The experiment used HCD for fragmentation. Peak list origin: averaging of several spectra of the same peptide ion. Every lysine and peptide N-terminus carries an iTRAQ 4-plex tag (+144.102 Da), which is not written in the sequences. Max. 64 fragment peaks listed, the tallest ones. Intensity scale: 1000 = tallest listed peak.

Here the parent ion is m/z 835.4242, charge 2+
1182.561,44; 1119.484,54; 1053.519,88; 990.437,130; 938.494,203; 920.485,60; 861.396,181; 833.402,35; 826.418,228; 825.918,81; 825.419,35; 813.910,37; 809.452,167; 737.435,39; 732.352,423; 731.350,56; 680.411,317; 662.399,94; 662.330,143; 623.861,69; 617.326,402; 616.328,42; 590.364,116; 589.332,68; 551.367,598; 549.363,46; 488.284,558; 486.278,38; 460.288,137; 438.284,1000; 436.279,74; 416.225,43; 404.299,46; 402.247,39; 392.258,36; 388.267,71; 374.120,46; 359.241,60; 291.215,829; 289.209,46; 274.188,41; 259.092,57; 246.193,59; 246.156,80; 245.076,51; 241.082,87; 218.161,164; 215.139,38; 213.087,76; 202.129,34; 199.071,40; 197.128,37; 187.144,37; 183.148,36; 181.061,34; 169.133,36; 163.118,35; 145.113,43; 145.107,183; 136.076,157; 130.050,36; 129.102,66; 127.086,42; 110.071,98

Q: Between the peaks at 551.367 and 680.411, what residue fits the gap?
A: The peaks are 129.044 apart, matching glutamate (E) with residue mass 129.043.

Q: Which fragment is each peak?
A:
y1: 291.215
y2: 438.284
y3: 551.367
y4: 680.411
y5: 809.452
y6: 938.494
y7: 1053.519
y8: 1182.561
b1: 246.156
b2: 359.241
b3: 488.284
b4: 617.326
b5: 732.352
b6: 861.396
b7: 990.437
b8: 1119.484
y1-NH3: 274.188
y4-H2O: 662.399
y6-H2O: 920.485
a1: 218.161
a3: 460.288
a4: 589.332
a6: 833.402
precursor-H2O 2+: 826.418
int(EE-H2O): 241.082
int(ED): 245.076
int(EE): 259.092
int(EED): 374.120
cleaved tag: 145.107

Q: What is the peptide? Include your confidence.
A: {"TLEEDEEELFK": "99%"}